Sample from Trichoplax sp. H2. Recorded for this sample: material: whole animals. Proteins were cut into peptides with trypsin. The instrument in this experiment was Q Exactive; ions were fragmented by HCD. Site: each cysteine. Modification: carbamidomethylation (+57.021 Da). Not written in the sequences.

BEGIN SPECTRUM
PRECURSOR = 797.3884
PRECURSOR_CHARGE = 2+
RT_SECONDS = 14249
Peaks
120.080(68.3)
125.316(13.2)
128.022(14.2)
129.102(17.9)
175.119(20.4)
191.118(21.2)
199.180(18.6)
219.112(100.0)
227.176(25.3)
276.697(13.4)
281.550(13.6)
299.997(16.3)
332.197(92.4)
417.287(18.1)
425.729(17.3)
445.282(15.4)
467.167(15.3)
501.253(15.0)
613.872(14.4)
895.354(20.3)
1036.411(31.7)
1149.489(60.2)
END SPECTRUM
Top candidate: FALLLSTEGEDGGER
Confidence: probable
Modifications: none
Formula: C68H108N18O26
Error: -3.7 ppm
Explained intensity: 73%
Cleavages seen: 5 of 14
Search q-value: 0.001
From protein: Hyaluronan/mRNA-binding protein domain-containing protein (TRIADDRAFT_59408, B3S4Z8)
Position in protein: 13-27
Measured neutral mass: 1592.762 Da
Order not shown by the fragments: F1-A2, S6-E14
Explained peaks: y1 at 175.119 | y10 at 1036.411 | y11 at 1149.489 | b2 at 219.112 | b3 at 332.197 | b4 at 445.282 | a2 at 191.118 | a4 at 417.287 | int LL-CO at 199.180 | int LL at 227.176 | imm. F at 120.080